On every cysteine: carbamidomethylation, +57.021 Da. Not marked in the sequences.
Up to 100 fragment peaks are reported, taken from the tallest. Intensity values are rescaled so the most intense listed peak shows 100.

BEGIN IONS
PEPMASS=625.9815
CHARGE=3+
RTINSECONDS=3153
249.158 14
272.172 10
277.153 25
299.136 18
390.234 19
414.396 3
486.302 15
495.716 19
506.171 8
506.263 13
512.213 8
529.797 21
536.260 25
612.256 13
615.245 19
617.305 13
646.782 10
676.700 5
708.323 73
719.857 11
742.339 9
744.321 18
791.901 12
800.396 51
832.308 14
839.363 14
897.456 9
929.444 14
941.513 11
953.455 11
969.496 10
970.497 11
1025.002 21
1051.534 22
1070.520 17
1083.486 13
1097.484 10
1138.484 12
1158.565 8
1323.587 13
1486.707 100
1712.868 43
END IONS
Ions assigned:
249.158 a2
277.153 b2
390.234 b3
536.260 y10^2
708.323 y14^2
800.396 y16^2
1158.565 y11
1486.707 y15
1712.868 y17
Peptide: YIIAGEASGDLHGSNLMK, 85%
Precursor error: +1.6 ppm
Bonds covered: 6 of 17
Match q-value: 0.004
Measured neutral mass: 1874.923 Da

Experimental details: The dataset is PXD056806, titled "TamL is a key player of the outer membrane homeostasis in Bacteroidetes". The sample is from Flavobacterium johnsoniae. Sample conditions: medium: CYE medium. The proteins underwent trypsin digestion. Spectrometer: timsTOF Pro.